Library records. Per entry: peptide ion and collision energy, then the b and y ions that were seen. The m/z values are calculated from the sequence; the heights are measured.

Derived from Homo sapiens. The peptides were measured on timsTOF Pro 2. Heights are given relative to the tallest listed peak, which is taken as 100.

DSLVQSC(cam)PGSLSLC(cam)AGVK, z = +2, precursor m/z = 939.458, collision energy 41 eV
```text
303.20(26%) y3
316.15(36%) b3
374.24(35%) y4
415.22(100%) b4
534.27(29%) y5
543.28(29%) b5
630.31(21%) b6
647.35(36%) y6
734.39(56%) y7
790.34(47%) b7
847.47(34%) y8
934.50(9%) y9
944.41(21%) b9
991.52(20%) y10
1031.45(24%) b10
1088.58(54%) y11
1144.53(21%) b11
1231.56(18%) b12
1248.61(17%) y12
1335.64(17%) y13
1344.65(13%) b13
1463.70(11%) y14
1504.68(17%) b14
```

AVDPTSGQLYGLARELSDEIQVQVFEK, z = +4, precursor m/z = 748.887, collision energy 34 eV
```text
286.14(49%) b3
375.21(100%) y6++
423.22(70%) y3
439.24(62%) y7++
484.24(10%) b5
495.78(78%) y8++
522.29(34%) y4
650.35(47%) y5
715.38(75%) b14++
749.42(31%) y6
756.35(49%) b8
779.90(58%) b15++
860.45(51%) y14++
869.44(28%) b9
877.48(53%) y7
879.95(66%) b17++
895.97(35%) y15++
937.47(73%) b18++
952.51(80%) y16++
981.02(61%) y17++
990.56(24%) y8
1001.99(48%) b19++
1062.55(54%) y18++
1089.52(21%) b11
1119.09(74%) y19++
1119.60(48%) y9
1122.56(40%) b21++
1211.63(24%) y21++
1255.15(52%) y22++
1285.66(50%) b24++
1305.67(45%) y23++
1321.66(38%) y11
```

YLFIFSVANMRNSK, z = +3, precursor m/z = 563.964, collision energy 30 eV
```text
277.15(35%) b2
348.19(24%) y3
375.19(13%) y6++
410.71(42%) y7++
424.22(38%) b3
503.76(29%) y9++
504.29(43%) y4
537.31(24%) b4
577.29(38%) y10++
633.83(42%) y11++
635.33(11%) y5
707.37(100%) y12++
749.37(30%) y6
763.91(40%) y13++
820.41(41%) y7
919.48(37%) y8
1006.51(56%) y9
1153.58(34%) y10
1266.66(15%) y11
```

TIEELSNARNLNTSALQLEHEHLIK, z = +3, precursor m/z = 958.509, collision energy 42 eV
```text
388.72(96%) y6++
473.22(100%) b4
510.34(33%) y4
630.36(72%) y10++
639.38(79%) y5
772.39(52%) b14++
776.44(58%) y6
1018.57(41%) y8
1049.54(7%) b19++
1144.61(56%) y20++
1146.63(47%) y9
1307.66(73%) b23++
```

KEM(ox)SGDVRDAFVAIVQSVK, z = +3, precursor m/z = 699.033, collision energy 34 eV
```text
333.21(19%) y3
461.27(18%) y4
549.23(47%) b5
560.34(17%) y5
664.26(26%) b6
673.42(27%) y6
676.32(25%) b12++
711.84(26%) b13++
716.42(100%) y13++
744.46(61%) y7
768.38(21%) b14++
802.44(40%) y15++
817.91(36%) b15++
843.53(24%) y8
881.94(40%) b16++
919.43(3%) b8
919.48(39%) y17++
974.99(7%) b18++
984.00(41%) y18++
990.60(14%) y9
```

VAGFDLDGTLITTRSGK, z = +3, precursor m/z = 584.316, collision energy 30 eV
```text
325.19(21%) y6++
447.27(36%) y4
490.23(70%) b5
517.30(53%) y10++
548.32(13%) y5
603.31(30%) b6
631.36(100%) y12++
649.36(26%) y6
688.87(73%) y13++
718.34(27%) b7
762.41(46%) y14++
762.45(38%) y7
790.92(93%) y15++
826.44(38%) y16++
875.53(33%) y8
976.58(5%) y9
1033.60(53%) y10
1148.63(47%) y11
```

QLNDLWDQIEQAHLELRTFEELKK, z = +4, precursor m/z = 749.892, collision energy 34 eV
```text
242.15(45%) b2
275.21(52%) y2
356.19(61%) b3
471.22(56%) b4
517.33(27%) y4
525.80(77%) y8++
582.34(100%) y9++
584.30(71%) b5
646.38(22%) y5
703.41(54%) y11++
770.38(70%) b6
771.94(92%) y12++
807.45(61%) y13++
871.48(33%) y14++
885.41(59%) b7
917.44(85%) b15++
936.00(57%) y15++
992.55(57%) y16++
1013.47(30%) b8
1056.58(70%) y17++
1114.09(49%) y18++
1163.68(36%) y9
1207.13(56%) y19++
1263.67(44%) y20++
```

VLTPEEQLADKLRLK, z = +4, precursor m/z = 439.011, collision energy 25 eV
```text
314.21(6%) b3
416.30(13%) y3
422.27(79%) y7++
478.82(100%) y8++
529.38(7%) y4
540.30(25%) b5
607.37(37%) y10++
657.48(49%) y5
772.50(15%) y6
843.54(29%) y7
956.63(64%) y8
```

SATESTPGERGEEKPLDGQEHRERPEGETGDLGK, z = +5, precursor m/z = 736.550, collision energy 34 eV
```text
317.22(80%) y3
389.17(37%) b4
476.20(100%) b5
577.25(64%) b6
590.31(66%) y6
776.38(100%) y8
790.89(98%) y14++
1110.54(9%) y20++
```

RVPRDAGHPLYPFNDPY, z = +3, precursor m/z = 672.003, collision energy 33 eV
```text
279.13(45%) y2
394.16(28%) y3
445.24(52%) b8++
550.31(60%) b10++
624.36(27%) b5
631.84(55%) b11++
655.27(31%) y5
680.37(27%) b12++
752.33(30%) y6
752.42(22%) b7
753.34(16%) y13++
753.90(31%) b13++
810.92(31%) b14++
868.44(100%) b15++
889.48(33%) b8
915.39(14%) y7
```

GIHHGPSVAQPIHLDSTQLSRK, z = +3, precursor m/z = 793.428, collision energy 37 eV
```text
308.17(65%) b3
445.23(33%) b4
492.75(65%) b10++
502.25(28%) b5
592.82(100%) y10++
666.35(59%) b13++
697.89(36%) y12++
722.89(64%) b14++
761.92(56%) y13++
785.41(40%) b8
819.47(16%) y7
856.44(31%) b9
874.45(41%) b17++
934.50(26%) y8
939.02(40%) y17++
967.53(62%) y18++
984.50(35%) b10
1036.06(60%) y19++
1047.58(18%) y9
1184.64(32%) y10
1194.64(35%) b12
```

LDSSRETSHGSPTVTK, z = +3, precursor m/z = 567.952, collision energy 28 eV
```text
413.72(89%) y8++
507.24(83%) b9++
535.75(53%) b10++
545.33(38%) y5
627.79(61%) b12++
632.36(37%) y6
678.31(32%) b13++
688.33(44%) b6
689.38(88%) y7
737.37(100%) y14++
778.37(19%) b15++
789.37(36%) b7
794.88(64%) y15++
826.44(62%) y8
876.41(51%) b8
1070.49(33%) b10
1157.52(39%) b11
```

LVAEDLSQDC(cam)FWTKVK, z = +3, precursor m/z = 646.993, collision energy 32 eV
```text
475.32(70%) y4
649.81(27%) y10++
661.40(31%) y5
706.36(59%) y11++
763.87(44%) y12++
808.47(16%) y6
828.39(34%) y13++
863.91(100%) y14++
913.44(32%) y15++
968.50(32%) y7
1083.53(27%) y8
1211.59(21%) y9
1411.70(47%) y11
1526.73(35%) y12
```

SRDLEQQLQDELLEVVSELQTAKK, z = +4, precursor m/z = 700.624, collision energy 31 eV
```text
365.18(14%) b6++
472.25(52%) b4
485.75(88%) b8++
601.29(45%) b5
671.82(77%) b11++
728.36(62%) b12++
729.35(54%) b6
793.95(57%) y14++
851.47(72%) y15++
857.41(51%) b7
904.51(97%) y8
915.50(61%) y16++
970.50(65%) b8
972.04(100%) y17++
1102.65(37%) y10
1231.69(15%) y11
```